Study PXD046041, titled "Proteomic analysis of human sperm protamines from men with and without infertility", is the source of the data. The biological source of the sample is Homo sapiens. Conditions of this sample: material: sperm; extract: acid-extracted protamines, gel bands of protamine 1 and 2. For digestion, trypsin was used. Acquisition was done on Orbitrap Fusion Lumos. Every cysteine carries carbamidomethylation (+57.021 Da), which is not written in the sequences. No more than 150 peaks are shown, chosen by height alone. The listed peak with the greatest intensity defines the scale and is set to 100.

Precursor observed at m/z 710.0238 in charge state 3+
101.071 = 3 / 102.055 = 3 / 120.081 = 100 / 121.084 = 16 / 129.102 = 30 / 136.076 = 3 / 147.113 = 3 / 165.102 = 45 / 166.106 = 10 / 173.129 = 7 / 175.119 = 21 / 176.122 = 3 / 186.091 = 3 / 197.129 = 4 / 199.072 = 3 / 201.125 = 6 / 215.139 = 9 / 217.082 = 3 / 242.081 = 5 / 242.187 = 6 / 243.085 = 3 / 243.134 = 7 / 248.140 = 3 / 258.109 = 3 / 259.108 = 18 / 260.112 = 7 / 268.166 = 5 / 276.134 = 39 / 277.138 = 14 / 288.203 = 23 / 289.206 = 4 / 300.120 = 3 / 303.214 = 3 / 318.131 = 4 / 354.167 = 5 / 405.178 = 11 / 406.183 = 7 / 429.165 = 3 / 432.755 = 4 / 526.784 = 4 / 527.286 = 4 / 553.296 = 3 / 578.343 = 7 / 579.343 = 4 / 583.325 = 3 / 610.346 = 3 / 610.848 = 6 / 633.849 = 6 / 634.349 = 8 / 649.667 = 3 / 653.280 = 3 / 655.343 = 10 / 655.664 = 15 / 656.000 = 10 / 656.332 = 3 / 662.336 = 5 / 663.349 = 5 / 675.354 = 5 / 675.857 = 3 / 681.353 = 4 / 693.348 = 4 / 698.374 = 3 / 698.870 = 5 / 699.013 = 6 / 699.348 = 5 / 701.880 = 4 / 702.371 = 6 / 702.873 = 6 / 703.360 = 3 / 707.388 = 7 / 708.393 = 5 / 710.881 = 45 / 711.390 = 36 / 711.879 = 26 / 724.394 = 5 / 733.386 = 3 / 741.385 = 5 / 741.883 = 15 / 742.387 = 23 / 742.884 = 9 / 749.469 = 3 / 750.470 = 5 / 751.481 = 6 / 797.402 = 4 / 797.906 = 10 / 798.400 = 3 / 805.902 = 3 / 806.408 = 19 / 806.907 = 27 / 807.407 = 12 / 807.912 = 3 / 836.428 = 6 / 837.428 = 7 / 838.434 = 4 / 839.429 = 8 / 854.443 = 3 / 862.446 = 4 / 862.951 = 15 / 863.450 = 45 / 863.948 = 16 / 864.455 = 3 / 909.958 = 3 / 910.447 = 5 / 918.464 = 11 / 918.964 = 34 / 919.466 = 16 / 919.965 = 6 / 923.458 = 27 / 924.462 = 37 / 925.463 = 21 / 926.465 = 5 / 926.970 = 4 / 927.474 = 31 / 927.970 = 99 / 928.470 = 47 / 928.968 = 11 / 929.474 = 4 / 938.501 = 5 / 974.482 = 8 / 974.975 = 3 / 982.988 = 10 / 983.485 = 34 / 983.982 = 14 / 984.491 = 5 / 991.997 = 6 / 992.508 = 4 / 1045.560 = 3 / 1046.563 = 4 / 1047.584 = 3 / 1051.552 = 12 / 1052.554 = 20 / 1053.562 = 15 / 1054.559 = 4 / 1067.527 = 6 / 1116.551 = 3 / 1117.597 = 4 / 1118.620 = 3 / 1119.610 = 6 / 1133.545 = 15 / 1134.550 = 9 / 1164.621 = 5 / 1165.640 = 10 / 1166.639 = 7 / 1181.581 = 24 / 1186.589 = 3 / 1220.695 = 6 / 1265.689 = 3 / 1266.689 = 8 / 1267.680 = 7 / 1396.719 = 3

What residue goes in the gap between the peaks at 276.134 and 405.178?
The two peaks differ by 129.044; this matches glutamate (E), residue mass 129.043.

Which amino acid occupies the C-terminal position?
Residue: arginine (R).

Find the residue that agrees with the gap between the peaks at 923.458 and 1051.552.
The interval measures 128.094 and matches lysine (K), residue mass 128.095.

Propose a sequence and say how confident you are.
1. FQELESETLKSEEFQKR (99%)

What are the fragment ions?
101.071 immonium Q | 102.055 immonium E | 120.081 immonium F | 121.084 immonium F 13C | 175.119 y1 | 176.122 y1 13C | 248.140 a2 | 259.108 b2-NH3 | 260.112 b2-NH3 13C | 276.134 b2 | 277.138 b2 13C | 300.120 int SET-H2O | 303.214 y2 | 318.131 int SET | 405.178 b3 | 406.183 b3 13C | 578.343 y4 | 579.343 y4 13C | 707.388 y5 | 708.393 y5 13C | 741.385 y12²⁺ | 797.402 y13-NH3²⁺ | 805.902 y13²⁺ | 836.428 y6 | 862.446 y14²⁺ | 918.464 y15-NH3²⁺ | 923.458 y7 | 1051.552 y8 | 1265.689 y10